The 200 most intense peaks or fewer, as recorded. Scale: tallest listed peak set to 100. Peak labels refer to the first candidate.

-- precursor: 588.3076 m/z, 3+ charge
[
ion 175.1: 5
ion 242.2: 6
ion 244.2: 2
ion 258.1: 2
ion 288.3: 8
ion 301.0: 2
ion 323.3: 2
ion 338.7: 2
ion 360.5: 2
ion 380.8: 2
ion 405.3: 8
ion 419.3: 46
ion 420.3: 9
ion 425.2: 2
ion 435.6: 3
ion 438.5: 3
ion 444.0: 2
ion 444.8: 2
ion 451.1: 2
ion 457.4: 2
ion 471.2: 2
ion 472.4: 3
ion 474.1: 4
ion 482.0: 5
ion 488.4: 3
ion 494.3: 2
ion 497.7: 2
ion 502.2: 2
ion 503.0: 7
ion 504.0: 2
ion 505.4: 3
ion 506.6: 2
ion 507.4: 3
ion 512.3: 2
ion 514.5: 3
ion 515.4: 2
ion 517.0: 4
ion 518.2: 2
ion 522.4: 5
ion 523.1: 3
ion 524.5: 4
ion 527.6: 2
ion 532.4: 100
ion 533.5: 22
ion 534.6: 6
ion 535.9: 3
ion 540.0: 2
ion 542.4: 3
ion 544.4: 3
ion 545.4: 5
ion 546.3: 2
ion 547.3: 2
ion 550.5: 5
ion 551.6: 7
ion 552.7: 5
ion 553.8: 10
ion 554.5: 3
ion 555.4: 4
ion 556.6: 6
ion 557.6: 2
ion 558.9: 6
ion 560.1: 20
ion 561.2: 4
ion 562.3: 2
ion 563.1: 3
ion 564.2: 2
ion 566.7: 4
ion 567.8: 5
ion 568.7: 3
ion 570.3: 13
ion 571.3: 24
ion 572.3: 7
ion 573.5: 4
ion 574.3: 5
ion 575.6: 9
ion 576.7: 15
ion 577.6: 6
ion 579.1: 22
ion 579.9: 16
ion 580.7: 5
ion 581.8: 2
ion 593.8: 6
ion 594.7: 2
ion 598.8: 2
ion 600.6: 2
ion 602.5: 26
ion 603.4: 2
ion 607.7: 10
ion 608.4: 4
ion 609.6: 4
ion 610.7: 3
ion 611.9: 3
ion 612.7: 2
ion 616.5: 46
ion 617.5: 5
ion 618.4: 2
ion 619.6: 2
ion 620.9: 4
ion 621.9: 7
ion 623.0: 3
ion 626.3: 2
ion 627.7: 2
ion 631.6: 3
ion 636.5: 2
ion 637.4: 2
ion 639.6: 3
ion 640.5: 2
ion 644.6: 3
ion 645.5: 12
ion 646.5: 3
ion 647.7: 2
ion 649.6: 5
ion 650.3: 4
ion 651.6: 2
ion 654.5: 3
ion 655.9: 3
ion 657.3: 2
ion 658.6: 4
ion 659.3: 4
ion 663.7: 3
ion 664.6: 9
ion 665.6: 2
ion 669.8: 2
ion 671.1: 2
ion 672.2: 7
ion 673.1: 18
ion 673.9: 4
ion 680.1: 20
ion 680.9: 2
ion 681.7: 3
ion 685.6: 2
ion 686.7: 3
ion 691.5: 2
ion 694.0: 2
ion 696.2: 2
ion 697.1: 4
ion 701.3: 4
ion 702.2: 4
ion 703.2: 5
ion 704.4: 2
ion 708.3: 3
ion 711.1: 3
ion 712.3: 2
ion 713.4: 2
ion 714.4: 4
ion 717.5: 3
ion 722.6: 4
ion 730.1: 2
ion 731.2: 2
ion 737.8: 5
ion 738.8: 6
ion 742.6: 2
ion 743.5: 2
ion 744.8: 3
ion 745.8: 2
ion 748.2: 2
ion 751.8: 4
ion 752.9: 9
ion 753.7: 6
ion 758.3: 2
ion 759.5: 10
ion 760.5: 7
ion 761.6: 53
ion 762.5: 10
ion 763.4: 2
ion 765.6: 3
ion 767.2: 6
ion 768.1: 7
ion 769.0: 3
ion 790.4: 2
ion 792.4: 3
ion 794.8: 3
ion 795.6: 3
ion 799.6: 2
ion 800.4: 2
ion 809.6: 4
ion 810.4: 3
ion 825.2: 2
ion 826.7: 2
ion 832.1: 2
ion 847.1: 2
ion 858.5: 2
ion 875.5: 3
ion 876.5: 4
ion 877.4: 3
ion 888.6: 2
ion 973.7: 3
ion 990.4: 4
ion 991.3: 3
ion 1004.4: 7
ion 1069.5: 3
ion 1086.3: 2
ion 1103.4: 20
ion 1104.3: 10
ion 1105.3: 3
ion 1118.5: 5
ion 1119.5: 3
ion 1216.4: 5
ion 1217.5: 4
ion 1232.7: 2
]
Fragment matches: 288.3 -> y2 +LR, 419.3 -> y3 +M, 532.4 -> y4 +L, 645.5 -> y5 +I, 759.5 -> y6 +N, 888.6 -> y7 +E, 680.1 -> y11²⁺, 761.6 -> y12²⁺ +Y, 242.2 -> b2 +LK, 405.3 -> b3 +Y, 875.5 -> b7, 560.1 -> b9²⁺ +EN, 616.5 -> b10²⁺ +I, 673.1 -> b11²⁺ +L, 607.7 -> b10-H2O²⁺ or b10-NH3²⁺, 420.3 -> y3+i, 533.5 -> y4+i, 646.5 -> y5+i
Sequences that fit: {"LKYPEEDENILMLR": "confident, 99%"}
Modified residues: none
Formula: C78H127N19O25S
Calculated mass: 1761.8971 Da
Bond coverage: 8 of 13
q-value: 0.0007

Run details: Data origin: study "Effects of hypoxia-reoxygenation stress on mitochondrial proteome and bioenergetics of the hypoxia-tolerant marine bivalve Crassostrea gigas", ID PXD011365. Sample source (organism): Magallana gigas. The sample: material: gill mitochondria. For digestion, trypsin was used. Fragmentation method: CID. Fragment m/z values are accurate only to about 0.5.